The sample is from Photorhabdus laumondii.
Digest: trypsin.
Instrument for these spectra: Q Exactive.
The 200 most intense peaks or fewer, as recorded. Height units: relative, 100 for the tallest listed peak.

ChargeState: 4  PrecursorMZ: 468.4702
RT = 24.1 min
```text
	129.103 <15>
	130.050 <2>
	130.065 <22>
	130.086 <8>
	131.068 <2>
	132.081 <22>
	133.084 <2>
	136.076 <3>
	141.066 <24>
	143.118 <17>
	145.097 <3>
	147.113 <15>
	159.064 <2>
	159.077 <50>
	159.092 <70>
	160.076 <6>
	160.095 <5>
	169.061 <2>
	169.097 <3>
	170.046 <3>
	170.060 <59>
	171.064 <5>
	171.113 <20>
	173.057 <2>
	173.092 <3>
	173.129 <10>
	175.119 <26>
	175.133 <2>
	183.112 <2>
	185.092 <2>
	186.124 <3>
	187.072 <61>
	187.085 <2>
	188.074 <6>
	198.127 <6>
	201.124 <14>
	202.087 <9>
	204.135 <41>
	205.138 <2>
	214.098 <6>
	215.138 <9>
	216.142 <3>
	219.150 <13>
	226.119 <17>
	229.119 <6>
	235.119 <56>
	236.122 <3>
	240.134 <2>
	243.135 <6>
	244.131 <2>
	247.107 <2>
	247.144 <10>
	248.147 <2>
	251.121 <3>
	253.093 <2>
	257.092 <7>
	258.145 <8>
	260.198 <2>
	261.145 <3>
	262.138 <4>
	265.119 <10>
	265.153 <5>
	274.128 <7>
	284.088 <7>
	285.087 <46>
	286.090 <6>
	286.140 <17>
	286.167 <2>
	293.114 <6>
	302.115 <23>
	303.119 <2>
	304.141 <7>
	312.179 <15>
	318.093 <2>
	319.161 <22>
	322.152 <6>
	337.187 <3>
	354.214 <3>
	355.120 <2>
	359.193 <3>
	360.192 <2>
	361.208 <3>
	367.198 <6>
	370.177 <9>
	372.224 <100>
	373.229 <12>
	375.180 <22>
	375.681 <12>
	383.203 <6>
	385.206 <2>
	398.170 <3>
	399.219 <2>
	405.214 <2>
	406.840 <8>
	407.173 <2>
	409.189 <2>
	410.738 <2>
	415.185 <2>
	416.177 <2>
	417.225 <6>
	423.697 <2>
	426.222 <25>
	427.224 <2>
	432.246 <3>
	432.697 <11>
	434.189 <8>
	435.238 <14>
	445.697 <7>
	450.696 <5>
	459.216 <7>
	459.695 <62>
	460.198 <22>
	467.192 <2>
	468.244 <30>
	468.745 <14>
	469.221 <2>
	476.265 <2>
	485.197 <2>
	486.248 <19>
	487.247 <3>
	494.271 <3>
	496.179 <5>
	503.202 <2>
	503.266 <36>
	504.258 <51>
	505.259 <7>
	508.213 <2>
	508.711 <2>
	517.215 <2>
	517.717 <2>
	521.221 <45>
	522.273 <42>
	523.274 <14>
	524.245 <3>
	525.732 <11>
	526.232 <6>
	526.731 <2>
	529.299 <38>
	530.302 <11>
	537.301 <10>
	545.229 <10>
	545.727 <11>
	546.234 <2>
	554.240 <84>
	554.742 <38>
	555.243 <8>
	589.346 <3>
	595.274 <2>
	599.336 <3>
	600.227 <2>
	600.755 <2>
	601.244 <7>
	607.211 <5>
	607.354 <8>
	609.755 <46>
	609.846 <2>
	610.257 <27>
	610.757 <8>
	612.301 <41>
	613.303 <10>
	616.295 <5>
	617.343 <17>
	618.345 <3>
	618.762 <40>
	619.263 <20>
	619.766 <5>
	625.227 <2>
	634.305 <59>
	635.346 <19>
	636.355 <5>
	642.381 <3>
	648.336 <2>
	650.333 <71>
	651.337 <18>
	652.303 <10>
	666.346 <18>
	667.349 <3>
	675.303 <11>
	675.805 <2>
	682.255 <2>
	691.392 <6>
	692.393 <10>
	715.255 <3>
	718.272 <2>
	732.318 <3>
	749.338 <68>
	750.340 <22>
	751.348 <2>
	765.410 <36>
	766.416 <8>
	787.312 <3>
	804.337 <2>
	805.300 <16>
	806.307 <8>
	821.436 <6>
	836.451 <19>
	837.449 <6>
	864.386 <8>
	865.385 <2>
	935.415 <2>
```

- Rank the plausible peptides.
  HPSLSLEGDADHWNHR
Confidence in the match: 0.99
Runners-up: none found

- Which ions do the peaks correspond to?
  immonium W 159.092, immonium W isotope 160.095, y1 175.119, b2 235.119, b2 isotope 236.122, b3-H2O 304.141, y2 312.179, b3 322.152, y5^2 375.180, y5^2 isotope 375.681, PSLS internal 385.206, y3-NH3 409.189, LEGD internal 415.185, b4-H2O 417.225, y6-H2O^2 423.697, y3 426.222, y3 isotope 427.224, y6^2 432.697, b4 435.238, y7-H2O^2 459.216, a5 494.271, y8-NH3^2 517.215, y8-NH3^2 isotope 517.717, b5 522.273, b5 isotope 523.274, y8^2 525.732, y8^2 isotope 526.232, y8^2 2nd isotope 526.731, y9-H2O^2 545.229, y9-NH3^2 545.727, y9-NH3^2 isotope 546.234, y9^2 554.240, y9^2 isotope 554.742, y9^2 2nd isotope 555.243, y4-NH3 595.274, a6 607.354, y10-H2O^2 609.755, y10-H2O^2 isotope 610.257, y10-H2O^2 2nd isotope 610.757, y4 612.301, y4 isotope 613.303, b6-H2O 617.343, b6-H2O isotope 618.345, y10^2 618.762, y10^2 isotope 619.263, y10^2 2nd isotope 619.766, b6 635.346, b6 isotope 636.355, y11^2 675.303, y11^2 isotope 675.805, y6 864.386, y6 isotope 865.385, y7 935.415
Likely co-fragmented peptide: WDISDDGK [z=2] - y1 147.113, y2 204.135, b2 302.115, y3 319.161, y4 434.189, y5 521.221, y6 634.305, y7 749.338